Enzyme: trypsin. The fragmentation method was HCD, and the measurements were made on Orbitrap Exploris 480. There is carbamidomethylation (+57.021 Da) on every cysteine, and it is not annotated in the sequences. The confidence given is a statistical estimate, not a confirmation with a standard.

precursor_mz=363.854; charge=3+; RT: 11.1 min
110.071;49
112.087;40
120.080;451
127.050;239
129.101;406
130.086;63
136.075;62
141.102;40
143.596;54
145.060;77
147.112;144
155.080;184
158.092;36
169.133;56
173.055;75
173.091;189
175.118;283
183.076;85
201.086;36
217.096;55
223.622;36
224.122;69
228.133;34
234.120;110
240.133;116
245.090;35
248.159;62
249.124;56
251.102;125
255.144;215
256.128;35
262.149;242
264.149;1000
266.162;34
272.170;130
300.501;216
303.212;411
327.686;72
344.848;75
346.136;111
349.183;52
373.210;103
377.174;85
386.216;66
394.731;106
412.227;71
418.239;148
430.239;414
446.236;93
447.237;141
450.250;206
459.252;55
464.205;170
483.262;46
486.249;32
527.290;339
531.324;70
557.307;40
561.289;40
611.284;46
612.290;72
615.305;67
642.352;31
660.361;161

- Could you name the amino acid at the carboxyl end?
  That is arginine (R).

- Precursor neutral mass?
  It is 1088.540 Da, since (m/z − 1.00728) × 3 gives that value.

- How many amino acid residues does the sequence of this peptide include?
  A total of 9 residues.

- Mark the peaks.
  {"303.212": "y2", "175.118": "y1", "450.250": "y7-H2O++", "660.361": "y5", "418.239": "y3", "394.731": "y6++", "145.060": "a2", "173.055": "b2", "344.848": "y8+++", "531.324": "y4", "386.216": "y6-NH3++", "459.252": "y7++", "143.596": "y2-NH3++", "112.087": "imm R-NH3", "158.092": "y1-NH3", "266.162": "y4++", "642.352": "y5-H2O"}

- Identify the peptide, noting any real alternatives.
  GDEKELDKR
Confidence: 0.99
Not ruled out: nothing close